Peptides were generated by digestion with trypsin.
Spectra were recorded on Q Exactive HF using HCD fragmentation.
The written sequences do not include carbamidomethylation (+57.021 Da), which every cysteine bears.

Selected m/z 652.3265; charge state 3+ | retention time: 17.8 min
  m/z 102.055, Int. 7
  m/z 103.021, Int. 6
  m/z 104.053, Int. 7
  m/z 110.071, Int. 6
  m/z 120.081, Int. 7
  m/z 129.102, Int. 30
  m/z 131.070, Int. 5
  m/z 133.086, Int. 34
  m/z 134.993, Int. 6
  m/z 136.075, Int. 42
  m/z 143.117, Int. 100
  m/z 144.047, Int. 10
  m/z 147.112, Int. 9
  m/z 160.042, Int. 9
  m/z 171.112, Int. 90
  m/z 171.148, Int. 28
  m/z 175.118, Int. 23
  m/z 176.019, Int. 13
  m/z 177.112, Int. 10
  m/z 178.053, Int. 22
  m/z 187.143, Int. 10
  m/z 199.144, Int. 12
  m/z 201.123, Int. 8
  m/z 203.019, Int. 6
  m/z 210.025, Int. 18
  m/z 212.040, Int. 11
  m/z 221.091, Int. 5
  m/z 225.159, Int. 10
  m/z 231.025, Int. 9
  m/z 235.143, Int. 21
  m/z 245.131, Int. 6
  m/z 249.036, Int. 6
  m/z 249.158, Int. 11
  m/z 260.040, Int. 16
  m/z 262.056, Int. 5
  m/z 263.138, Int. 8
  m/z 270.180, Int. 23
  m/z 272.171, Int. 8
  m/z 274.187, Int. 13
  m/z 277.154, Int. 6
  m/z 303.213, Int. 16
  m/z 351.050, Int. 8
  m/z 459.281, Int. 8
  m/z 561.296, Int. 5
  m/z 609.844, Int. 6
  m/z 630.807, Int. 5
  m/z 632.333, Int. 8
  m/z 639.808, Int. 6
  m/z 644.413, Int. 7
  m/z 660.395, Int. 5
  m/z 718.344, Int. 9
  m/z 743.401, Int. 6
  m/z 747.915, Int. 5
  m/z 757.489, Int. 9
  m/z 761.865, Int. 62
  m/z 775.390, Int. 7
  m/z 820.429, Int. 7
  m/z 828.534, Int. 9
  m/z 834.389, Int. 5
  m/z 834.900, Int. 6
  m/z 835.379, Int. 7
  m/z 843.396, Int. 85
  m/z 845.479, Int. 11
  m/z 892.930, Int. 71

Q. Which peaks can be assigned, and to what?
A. y1 at 175.12, y7 at 820.43, y12^2+ at 718.34, y13^2+ at 761.87, y14^2+ at 843.40, y15^2+ at 892.93, b2 at 171.11, b3 at 270.18, b15^2+ at 834.39, a2 at 143.12, VV-CO internal at 171.15, VV internal at 199.14, VY-CO internal at 235.14, VY internal at 263.14, immonium E at 102.06, immonium Y at 136.08

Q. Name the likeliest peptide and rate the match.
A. AVVYSNSREECSTALLR
Confidence: firm

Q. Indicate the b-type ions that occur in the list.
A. b2, b3 and b15.